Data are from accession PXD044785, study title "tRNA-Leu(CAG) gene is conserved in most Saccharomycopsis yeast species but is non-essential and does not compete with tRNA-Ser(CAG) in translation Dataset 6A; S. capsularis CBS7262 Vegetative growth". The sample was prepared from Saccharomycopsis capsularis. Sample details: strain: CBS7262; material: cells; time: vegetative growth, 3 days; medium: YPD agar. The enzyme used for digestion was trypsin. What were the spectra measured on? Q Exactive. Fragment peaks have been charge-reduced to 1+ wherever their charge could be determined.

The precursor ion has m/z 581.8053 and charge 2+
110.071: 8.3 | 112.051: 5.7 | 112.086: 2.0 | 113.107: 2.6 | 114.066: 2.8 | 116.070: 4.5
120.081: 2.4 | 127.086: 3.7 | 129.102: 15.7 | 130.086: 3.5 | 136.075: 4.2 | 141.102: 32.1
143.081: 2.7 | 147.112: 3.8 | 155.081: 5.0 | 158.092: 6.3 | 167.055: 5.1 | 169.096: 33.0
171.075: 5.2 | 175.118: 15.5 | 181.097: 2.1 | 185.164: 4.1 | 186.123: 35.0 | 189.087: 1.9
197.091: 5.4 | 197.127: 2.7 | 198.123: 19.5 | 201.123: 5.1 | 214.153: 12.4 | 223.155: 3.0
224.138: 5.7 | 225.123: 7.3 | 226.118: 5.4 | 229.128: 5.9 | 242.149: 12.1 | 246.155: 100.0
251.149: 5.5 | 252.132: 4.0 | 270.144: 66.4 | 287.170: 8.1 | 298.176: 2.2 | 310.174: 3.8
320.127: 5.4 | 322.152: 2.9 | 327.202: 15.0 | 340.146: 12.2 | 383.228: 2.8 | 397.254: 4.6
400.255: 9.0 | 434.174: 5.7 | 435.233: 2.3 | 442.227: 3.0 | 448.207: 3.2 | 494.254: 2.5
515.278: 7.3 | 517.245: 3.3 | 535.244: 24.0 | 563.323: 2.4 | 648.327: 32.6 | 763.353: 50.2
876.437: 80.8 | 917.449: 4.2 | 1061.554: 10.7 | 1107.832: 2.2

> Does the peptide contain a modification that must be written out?
Reportable modification: yes; carbamidomethylation on K2.

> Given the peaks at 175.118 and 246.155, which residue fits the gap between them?
Difference 71.037, in line with alanine (A) (residue mass 71.037).

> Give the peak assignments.
175.118: y1
246.155: y2
448.207: y4
535.244: y5
648.327: y6
763.353: y7
876.437: y8
1061.554: y9
287.170: b2
400.255: b3
515.278: b4
917.449: b8
158.092: y1-NH3
229.128: y2-NH3
270.144: b2-NH3
383.228: b3-NH3
201.123: int(IS)
112.086: immonium R-NH3

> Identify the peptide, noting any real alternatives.
TK[Carbamidomethyl]LDISSDAR
Certainty: highly likely, 90%

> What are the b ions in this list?
b2, b3, b4 and b8.

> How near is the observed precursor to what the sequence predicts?
Calculated m/z: 581.8068; error: -2.5 ppm.

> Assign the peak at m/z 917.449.
For m/z 917.449, the assignment is b8: the first 8 residues (TKLDISSD), charge 1+.

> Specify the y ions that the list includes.
y1, y2, y4, y5, y6, y7, y8 and y9.